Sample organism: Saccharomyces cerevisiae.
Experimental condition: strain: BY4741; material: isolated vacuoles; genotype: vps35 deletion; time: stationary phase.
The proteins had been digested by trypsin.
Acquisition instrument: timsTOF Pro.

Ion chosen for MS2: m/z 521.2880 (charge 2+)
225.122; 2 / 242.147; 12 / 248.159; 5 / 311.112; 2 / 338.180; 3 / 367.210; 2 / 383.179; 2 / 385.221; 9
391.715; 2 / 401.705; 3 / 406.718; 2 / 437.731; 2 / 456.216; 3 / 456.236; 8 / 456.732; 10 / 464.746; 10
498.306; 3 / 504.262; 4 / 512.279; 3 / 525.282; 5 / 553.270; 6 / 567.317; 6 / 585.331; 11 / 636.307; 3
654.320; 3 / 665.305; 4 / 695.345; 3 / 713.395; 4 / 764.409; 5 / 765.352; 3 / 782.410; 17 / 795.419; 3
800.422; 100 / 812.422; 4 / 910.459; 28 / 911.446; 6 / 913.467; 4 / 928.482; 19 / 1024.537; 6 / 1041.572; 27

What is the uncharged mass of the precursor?
Take the m/z, subtract 1.00728, multiply what remains by 2, and you get 1040.561 Da.

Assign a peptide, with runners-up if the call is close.
LQSQSLHTK
Estimated probability: 99%
Could also be: none found

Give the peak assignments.
b2-NH3 at 225.12, b2 at 242.15, y2 at 248.16, internal SLH at 338.18, y3-H2O at 367.21, y3 at 385.22, y7-H2O^2+ at 391.72, y8-NH3^2+ at 456.24, y8^2+ at 464.75, y4 at 498.31, prec-H2O^2+ at 512.28, y5-H2O at 567.32, y5 at 585.33, y6 at 713.40, y7-H2O at 782.41, y7 at 800.42, y8-H2O at 910.46, y8-NH3 at 911.45, y8 at 928.48, prec at 1041.57

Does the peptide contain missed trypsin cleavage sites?
There are none.

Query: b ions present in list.
b2.